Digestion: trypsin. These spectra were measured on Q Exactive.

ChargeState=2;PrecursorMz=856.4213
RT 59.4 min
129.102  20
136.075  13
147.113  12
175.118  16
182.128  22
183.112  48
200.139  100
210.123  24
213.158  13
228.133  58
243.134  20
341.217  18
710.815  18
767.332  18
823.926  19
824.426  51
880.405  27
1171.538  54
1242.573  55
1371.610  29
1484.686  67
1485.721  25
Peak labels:
y1+	175.118
y6+	767.332
y7+	880.405
y9+	1171.538
y10+	1242.573
y11+	1371.610
y12+	1484.686
b2+	228.133
b3+	341.217
b2-H2O+	210.123
a2+	200.139
internal VI	213.158
internal IE	243.134
Y immonium	136.075
Proposed sequence: QVIEAYQIENEYGR - almost certain
PTMs: none | Elemental formula: C75H114N20O26 | Error: +3.9 ppm | Backbone bonds with an ion: 7 of 13 | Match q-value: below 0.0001 | Observed mass: 1710.828 Da | Order taken from the database: Q1-V2, Y6-Q7, E9-G13